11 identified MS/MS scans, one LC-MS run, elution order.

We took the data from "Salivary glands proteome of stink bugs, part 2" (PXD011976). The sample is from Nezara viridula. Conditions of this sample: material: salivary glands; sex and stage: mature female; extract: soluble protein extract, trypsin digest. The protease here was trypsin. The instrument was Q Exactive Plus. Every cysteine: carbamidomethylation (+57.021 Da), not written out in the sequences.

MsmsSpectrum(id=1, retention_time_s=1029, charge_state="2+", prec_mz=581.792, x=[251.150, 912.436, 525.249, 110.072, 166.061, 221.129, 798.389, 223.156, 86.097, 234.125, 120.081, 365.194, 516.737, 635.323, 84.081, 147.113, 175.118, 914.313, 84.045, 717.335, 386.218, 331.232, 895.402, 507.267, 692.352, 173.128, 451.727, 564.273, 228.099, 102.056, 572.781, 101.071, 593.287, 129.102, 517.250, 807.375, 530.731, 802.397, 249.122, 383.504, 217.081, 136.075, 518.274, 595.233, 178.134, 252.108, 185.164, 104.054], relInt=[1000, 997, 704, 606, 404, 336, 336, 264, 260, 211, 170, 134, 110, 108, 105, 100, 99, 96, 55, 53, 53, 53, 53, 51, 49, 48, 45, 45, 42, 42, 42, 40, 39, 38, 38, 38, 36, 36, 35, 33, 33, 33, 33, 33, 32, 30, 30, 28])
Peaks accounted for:
175.118 → y1 +R
507.267 → y4 +FGQ
635.323 → y5 +Q
798.389 → y6 +Y
912.436 → y7 +N
525.249 → y8 2+ +H
251.150 → b2 +IH
365.194 → b3 +N
895.402 → y7-NH3
516.737 → y8-NH3 2+
223.156 → a2
572.781 → p-H2O 2+
252.108 → int. HN
84.045 → imm(Q-NH3)
86.097 → imm(L/I)
101.071 → imm(Q)
110.072 → imm(H)
120.081 → imm(F)
136.075 → imm(Y)
Putative IDs:
#1 IHNYQFGQR (confidence 99%)
Molecular formula: C52H75N17O14; Monoisotopic mass: 1161.5679 Da; Matched intensity: 70%; Precursor neutral mass: 1161.569 Da

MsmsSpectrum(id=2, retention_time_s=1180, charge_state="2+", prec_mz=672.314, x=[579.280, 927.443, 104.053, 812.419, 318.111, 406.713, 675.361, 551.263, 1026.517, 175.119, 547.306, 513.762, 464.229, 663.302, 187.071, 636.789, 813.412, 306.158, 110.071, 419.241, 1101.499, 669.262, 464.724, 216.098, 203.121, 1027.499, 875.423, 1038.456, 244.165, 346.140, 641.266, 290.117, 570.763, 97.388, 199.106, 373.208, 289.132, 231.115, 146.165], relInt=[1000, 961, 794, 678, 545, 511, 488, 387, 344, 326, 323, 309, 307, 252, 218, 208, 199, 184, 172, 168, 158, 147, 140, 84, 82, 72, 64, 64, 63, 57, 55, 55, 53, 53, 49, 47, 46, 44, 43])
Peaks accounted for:
175.119 → y1 +R
306.158 → y2 +M
419.241 → y3 +L
547.306 → y4 +Q
675.361 → y5 +Q
812.419 → y6 +H
406.713 → y6 2+
927.443 → y7 +D
464.229 → y7 2+
1026.517 → y8 +V
513.762 → y8 2+
579.280 → y9 2+ +M
636.789 → y10 2+ +D
187.071 → b2 +AD
318.111 → b3 +M
669.262 → b6 +VDH
1038.456 → b9 +QQL
289.132 → y2-NH3
570.763 → y9-NH3 2+
290.117 → a3
641.266 → a6
663.302 → p-H2O 2+
203.121 → int. MV-CO
231.115 → int. MV
346.140 → int. DMV
104.053 → imm(M)
110.071 → imm(H)
Putative IDs:
#1 ADMVDHQQLMR (confidence 99%)
Molecular formula: C54H90N18O18S2; Monoisotopic mass: 1342.6122 Da; Matched intensity: 86%; Precursor neutral mass: 1342.613 Da

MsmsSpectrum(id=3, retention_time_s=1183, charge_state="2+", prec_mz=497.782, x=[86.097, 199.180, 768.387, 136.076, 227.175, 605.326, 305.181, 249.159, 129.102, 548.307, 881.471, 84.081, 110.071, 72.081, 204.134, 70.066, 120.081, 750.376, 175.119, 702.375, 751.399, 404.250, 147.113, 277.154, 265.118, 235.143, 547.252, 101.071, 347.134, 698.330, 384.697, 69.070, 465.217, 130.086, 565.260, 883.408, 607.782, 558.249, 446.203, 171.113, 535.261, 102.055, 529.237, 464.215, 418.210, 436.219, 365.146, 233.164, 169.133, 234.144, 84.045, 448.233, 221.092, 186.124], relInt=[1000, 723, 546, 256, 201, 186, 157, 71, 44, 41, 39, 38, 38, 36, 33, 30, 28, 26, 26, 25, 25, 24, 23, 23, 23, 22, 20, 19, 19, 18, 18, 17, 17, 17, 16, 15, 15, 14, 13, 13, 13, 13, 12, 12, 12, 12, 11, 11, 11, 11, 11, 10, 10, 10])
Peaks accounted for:
147.113 → y1 +K
204.134 → y2 +G
305.181 → y3 +T
404.250 → y4 +V
548.307 → y6 +GS
605.326 → y7 +G
768.387 → y8 +Y
384.697 → y8 2+
881.471 → y9 +I
227.175 → b2 +II
129.102 → y1-H2O
130.086 → y1-NH3
186.124 → y2-H2O
750.376 → y8-H2O
199.180 → a2
221.092 → int. YG
249.159 → int. IY-CO
277.154 → int. IY
365.146 → int. YGGS
72.081 → imm(V)
84.081 → imm(K-NH3)
86.097 → imm(L/I)
136.076 → imm(Y)
Putative IDs:
#1 IIYGGSVTGK (confidence 99%)
Molecular formula: C45H75N11O14; Monoisotopic mass: 993.5495 Da; Matched intensity: 87%; Precursor neutral mass: 993.549 Da

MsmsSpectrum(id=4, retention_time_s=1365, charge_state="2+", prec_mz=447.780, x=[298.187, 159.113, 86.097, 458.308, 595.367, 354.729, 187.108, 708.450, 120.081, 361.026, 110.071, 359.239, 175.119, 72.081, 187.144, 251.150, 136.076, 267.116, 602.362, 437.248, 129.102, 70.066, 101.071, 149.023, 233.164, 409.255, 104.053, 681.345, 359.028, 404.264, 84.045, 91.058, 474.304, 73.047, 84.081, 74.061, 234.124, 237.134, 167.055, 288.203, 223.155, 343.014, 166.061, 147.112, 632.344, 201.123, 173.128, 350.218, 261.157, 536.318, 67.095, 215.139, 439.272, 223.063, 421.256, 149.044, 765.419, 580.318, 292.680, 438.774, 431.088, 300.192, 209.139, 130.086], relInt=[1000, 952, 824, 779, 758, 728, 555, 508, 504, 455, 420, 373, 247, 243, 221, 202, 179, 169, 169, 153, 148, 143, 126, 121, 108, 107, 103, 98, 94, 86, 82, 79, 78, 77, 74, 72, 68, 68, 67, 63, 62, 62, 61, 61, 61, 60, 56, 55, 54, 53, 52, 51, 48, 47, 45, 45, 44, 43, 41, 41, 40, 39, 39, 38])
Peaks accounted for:
175.119 → y1 +R
288.203 → y2 +L
359.239 → y3 +A
458.308 → y4 +V
595.367 → y5 +H
298.187 → y5 2+
708.450 → y6 +L
354.729 → y6 2+
404.264 → y7 2+ +V
187.108 → b2 +SV
300.192 → b3 +L
437.248 → b4 +H
536.318 → b5 +V
159.113 → a2
409.255 → a4
438.774 → p-H2O 2+
209.139 → int. HV-CO
223.155 → int. LH-CO
237.134 → int. HV
251.150 → int. LH
350.218 → int. VLH
421.256 → int. LHVA
72.081 → imm(V)
86.097 → imm(L/I)
110.071 → imm(H)
Putative IDs:
#1 SVLHVALR (confidence 99%)
Molecular formula: C40H71N13O10; Monoisotopic mass: 893.5447 Da; Matched intensity: 67%; Precursor neutral mass: 893.545 Da

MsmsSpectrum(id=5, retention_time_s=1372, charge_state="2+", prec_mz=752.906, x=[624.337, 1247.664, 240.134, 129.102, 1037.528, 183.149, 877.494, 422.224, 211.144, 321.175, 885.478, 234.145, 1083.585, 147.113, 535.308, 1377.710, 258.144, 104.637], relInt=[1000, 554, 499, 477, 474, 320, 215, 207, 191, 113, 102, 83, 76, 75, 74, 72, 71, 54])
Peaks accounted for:
147.113 → y1 +K
234.145 → y2 +S
321.175 → y3 +S
422.224 → y4 +T
535.308 → y5 +I
877.494 → y9
1037.528 → y10 +C
1247.664 → y12 +PI
624.337 → y12 2+
258.144 → b2 +KE
1083.585 → b10
129.102 → y1-H2O
240.134 → b2-H2O
183.149 → int. PI-CO
211.144 → int. PI
Putative IDs:
#1 KEPICGATIITSSK (confidence 99%)
Molecular formula: C64H113N17O22S; Monoisotopic mass: 1503.7967 Da; Matched intensity: 95%; Precursor neutral mass: 1503.797 Da

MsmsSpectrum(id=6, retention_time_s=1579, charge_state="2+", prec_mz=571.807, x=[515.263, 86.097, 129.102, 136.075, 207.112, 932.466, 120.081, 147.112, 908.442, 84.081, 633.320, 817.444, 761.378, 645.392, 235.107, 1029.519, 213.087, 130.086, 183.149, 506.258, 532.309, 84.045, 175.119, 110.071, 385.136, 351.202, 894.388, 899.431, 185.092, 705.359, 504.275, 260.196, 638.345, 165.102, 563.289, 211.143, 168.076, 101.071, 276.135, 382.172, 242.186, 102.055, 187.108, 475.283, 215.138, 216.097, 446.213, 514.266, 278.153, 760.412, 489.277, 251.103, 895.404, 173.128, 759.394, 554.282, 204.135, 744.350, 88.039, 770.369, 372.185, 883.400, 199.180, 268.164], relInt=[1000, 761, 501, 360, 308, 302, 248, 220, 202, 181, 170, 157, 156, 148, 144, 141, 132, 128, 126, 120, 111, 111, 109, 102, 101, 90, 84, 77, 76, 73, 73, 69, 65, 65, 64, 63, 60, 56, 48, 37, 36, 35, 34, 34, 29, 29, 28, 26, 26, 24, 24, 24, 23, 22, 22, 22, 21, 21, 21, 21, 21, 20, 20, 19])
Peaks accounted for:
147.112 → y1 +K
260.196 → y2 +L
475.283 → y4 +SQ
532.309 → y5 +G
645.392 → y6 +L
760.412 → y7 +D
817.444 → y8 +G
932.466 → y9 +D
1029.519 → y10 +P
515.263 → y10 2+
211.143 → b2 +LP
129.102 → y1-H2O
130.086 → y1-NH3
242.186 → y2-H2O
506.258 → y10-H2O 2+
183.149 → a2
563.289 → p-NH3 2+
185.092 → int. PD-CO
213.087 → int. PD
216.097 → int. SQ
385.136 → int. PDGD
84.045 → imm(Q-NH3)
84.081 → imm(K-NH3)
86.097 → imm(L/I)
88.039 → imm(D)
101.071 → imm(Q)
Putative IDs:
#1 LPDGDLGSQLK (confidence 99%)
Molecular formula: C49H83N13O18; Monoisotopic mass: 1141.5979 Da; Matched intensity: 62%; Precursor neutral mass: 1141.599 Da

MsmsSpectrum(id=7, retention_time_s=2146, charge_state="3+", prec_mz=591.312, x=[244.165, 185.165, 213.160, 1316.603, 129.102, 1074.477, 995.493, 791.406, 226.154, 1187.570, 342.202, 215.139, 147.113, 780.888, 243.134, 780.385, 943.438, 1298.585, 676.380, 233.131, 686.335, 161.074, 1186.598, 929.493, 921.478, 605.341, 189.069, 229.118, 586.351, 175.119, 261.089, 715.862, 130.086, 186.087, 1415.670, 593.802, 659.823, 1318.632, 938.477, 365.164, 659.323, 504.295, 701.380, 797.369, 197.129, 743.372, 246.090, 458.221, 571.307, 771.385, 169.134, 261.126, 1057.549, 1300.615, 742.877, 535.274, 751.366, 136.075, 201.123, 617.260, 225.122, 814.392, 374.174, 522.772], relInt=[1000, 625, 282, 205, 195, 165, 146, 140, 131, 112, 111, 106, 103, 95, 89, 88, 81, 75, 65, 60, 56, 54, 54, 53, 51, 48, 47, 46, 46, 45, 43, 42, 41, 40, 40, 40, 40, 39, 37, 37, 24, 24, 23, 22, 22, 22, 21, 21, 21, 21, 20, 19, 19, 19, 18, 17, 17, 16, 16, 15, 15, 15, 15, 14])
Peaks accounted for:
147.113 → y1 +K
244.165 → y2 +P
586.351 → y5 +KVD
701.380 → y6 +D
929.493 → y8 +DI
1057.549 → y9 +Q
1186.598 → y10 +E
593.802 → y10 2+
659.323 → y11 2+ +M
715.862 → y12 2+ +L
780.385 → y13 2+ +E
213.160 → b2 +LV
342.202 → b3 +E
129.102 → y1-H2O
130.086 → y1-NH3
226.154 → y2-H2O
1300.615 → y11-NH3
771.385 → y13-H2O 2+
185.165 → a2
201.123 → int. VE-CO
215.139 → int. EL-CO
225.122 → int. EL-H2O
229.118 → int. VE
243.134 → int. EL
261.089 → int. ME
374.174 → int. ELM
458.221 → int. DKVD
780.888 → y13 2+ isotope
Putative IDs:
#1 LVELMEQDIDKVDPK (confidence 99%)
Molecular formula: C77H130N18O27S; Monoisotopic mass: 1770.9074 Da; Matched intensity: 64%; Precursor neutral mass: 1770.914 Da
Another precursor seems to contribute: GMGFDATVMVR [z=2] - y1 175.119, b2 189.069, b3 246.090, y4 504.295, y5 605.341, y6 676.380, y7 791.406, y8 938.477, y9 995.493

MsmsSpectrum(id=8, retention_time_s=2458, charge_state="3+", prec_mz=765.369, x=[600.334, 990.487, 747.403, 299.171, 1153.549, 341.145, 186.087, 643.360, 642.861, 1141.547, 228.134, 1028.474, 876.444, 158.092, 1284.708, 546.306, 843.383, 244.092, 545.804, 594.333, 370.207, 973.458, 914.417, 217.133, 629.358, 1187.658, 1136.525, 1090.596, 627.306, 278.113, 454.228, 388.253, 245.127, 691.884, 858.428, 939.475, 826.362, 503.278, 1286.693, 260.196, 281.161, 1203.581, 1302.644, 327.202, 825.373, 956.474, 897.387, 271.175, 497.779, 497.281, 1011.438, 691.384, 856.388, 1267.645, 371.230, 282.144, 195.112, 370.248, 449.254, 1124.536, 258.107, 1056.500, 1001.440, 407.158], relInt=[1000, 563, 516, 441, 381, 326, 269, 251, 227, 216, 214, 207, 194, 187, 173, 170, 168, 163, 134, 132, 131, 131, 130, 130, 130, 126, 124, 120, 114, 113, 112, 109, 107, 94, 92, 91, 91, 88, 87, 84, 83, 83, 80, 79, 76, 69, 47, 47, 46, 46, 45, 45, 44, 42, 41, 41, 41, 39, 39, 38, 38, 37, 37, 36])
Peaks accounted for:
260.196 → y2 +IK
388.253 → y3 +Q
503.278 → y4 +D
600.334 → y5 +P
747.403 → y6 +F
876.444 → y7 +E
990.487 → y8 +N
1153.549 → y9 +Y
186.087 → b2 +NA
299.171 → b3 +L
370.207 → b4 +A
627.306 → b6 +QE
843.383 → b8 +SE
914.417 → b9 +A
1141.547 → b11 +NL
371.230 → y3-NH3
858.428 → y7-H2O
973.458 → y8-NH3
1136.525 → y9-NH3
281.161 → b3-H2O
282.144 → b3-NH3
825.373 → b8-H2O
826.362 → b8-NH3
897.387 → b9-NH3
1011.438 → b10-NH3
158.092 → a2
271.175 → a3
217.133 → int. FP-CO
228.134 → int. NL
244.092 → int. NE
245.127 → int. FP
258.107 → int. QE
278.113 → int. YN
341.145 → int. PDQ
407.158 → int. YNE
454.228 → int. PDQI
Putative IDs:
#1 NALAQESEANLYNEFPDQIK (confidence 99%)
Molecular formula: C100H152N26O36; Monoisotopic mass: 2293.0863 Da; Matched intensity: 71%; Precursor neutral mass: 2293.085 Da

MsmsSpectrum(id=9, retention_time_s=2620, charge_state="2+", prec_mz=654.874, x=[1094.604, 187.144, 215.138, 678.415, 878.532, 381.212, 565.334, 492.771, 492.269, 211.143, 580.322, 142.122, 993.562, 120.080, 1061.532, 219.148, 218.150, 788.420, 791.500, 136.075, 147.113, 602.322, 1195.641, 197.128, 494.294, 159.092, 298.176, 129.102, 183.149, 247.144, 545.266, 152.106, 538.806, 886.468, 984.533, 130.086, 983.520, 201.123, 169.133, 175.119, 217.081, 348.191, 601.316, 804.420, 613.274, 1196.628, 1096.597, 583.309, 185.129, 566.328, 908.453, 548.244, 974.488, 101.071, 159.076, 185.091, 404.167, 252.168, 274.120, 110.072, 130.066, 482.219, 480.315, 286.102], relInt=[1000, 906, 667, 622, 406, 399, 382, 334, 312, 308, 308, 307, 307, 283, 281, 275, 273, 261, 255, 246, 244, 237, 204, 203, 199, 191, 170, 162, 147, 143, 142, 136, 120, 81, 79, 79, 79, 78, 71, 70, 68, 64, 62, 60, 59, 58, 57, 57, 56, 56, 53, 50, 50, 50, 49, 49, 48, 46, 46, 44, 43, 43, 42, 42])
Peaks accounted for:
147.113 → y1 +K
218.150 → y2 +A
381.212 → y3 +Y
494.294 → y4 +L
565.334 → y5 +A
678.415 → y6 +L
791.500 → y7 +I
878.532 → y8 +S
993.562 → y9 +D
1094.604 → y10 +T
1195.641 → y11 +T
215.138 → b2 +LT
129.102 → y1-H2O
130.086 → y1-NH3
201.123 → y2-NH3
538.806 → y10-H2O 2+
197.128 → b2-H2O
298.176 → b3-H2O
187.144 → a2
185.129 → int. LA
217.081 → int. TD
348.191 → int. ALY
136.075 → imm(Y)
Putative IDs:
#1 LTTDSILALYAK (confidence 99%)
Molecular formula: C60H101N13O19; Monoisotopic mass: 1307.7337 Da; Matched intensity: 58%; Precursor neutral mass: 1307.733 Da

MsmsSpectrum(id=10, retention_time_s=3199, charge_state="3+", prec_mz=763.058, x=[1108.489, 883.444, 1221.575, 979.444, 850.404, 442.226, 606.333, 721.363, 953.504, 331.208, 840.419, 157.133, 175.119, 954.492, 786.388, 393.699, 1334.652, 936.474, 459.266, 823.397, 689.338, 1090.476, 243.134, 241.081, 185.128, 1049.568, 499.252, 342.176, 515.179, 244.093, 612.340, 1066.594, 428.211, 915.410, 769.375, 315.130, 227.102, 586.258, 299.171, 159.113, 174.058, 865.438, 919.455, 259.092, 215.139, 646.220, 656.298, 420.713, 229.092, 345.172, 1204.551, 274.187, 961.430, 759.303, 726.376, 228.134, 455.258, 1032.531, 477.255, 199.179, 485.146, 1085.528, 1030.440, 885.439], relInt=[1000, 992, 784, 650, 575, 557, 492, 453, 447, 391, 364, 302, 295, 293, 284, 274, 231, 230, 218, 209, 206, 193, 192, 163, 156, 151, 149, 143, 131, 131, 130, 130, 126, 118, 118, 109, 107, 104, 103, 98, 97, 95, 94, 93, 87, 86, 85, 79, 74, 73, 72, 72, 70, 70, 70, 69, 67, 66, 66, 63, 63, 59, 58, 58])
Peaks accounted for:
175.119 → y1 +R
274.187 → y2 +V
331.208 → y3 +G
459.266 → y4 +Q
606.333 → y5 +F
721.363 → y6 +D
850.404 → y7 +E
979.444 → y8 +E
1108.489 → y9 +E
1221.575 → y10 +I
1334.652 → y11 +L
185.128 → b2 +AI
299.171 → b3 +N
428.211 → b4 +E
499.252 → b5 +A
612.340 → b6 +L
726.376 → b7 +N
840.419 → b8 +N
953.504 → b9 +L
1066.594 → b10 +L
961.430 → y8-H2O
1090.476 → y9-H2O
1204.551 → y10-NH3
823.397 → b8-NH3
936.474 → b9-NH3
1049.568 → b10-NH3
157.133 → a2
215.139 → int. IE-CO
228.134 → int. IN
229.092 → int. NN
241.081 → int. EE-H2O
243.134 → int. IE
244.093 → int. NE
259.092 → int. EE
315.130 → int. NEA
342.176 → int. LNN
455.258 → int. LNNL
Putative IDs:
#1 AINEALNNLLIEEEDFQGVR (confidence 99%)
Molecular formula: C99H159N27O35; Monoisotopic mass: 2286.1492 Da; Matched intensity: 68%; Precursor neutral mass: 2286.152 Da

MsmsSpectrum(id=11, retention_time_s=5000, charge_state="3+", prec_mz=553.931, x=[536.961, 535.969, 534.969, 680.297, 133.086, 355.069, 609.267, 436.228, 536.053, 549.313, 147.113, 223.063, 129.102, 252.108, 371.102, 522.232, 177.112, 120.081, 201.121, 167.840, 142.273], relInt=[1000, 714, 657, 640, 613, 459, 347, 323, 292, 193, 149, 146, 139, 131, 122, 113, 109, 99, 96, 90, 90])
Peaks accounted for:
147.113 → y1 +K
522.232 → y5
609.267 → y6 +S
680.297 → y7 +A
252.108 → b2 +NH
436.228 → b4 +LA
549.313 → b5 +I
129.102 → y1-H2O
Putative IDs:
#1 NHLAITNSEASGASCK (confidence 90%)
Molecular formula: C66H110N22O26S; Monoisotopic mass: 1658.7682 Da; Matched intensity: 31%; Precursor neutral mass: 1658.771 Da